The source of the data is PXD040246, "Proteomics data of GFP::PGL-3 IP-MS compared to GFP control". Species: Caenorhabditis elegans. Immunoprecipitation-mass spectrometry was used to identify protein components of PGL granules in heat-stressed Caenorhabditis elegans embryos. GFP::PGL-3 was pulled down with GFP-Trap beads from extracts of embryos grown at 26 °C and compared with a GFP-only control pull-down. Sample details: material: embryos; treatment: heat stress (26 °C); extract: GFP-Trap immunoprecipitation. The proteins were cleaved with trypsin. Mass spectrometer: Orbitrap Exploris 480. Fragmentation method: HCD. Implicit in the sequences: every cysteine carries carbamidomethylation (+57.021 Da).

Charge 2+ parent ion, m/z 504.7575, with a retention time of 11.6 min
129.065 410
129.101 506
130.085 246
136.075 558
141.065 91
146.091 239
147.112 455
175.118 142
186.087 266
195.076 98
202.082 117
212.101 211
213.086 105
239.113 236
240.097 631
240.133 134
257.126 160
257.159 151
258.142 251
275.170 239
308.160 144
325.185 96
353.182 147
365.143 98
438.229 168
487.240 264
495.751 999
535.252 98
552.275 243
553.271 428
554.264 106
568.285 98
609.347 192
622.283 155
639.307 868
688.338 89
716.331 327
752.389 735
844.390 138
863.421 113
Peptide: QQLSNYQK (99%)
Mods: none; Theoretical neutral mass: 1007.5036 Da; Explained intensity: 75%; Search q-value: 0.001; Protein: Probable cyclin-dependent kinase 9 (cdk-9, Q9TVL3); Stretches of unproven order: none
Assignments: 129.101: y1-H2O | 130.085: y1-NH3 | 136.075: imm(Y) | 147.112: y1 | 202.082: internal SN | 239.113: b2-H2O | 240.097: b2-NH3 | 257.126: b2 | 257.159: y2-H2O | 258.142: y2-NH3 | 275.170: y2 | 353.182: b3-NH3 | 365.143: internal SNY | 438.229: y3 | 495.751: precursor-H2O(2+) | 535.252: y4-NH3 | 552.275: y4 | 553.271: b5-H2O | 622.283: y5-NH3 | 639.307: y5 | 716.331: b6-H2O | 752.389: y6 | 844.390: b7-H2O | 863.421: y7-NH3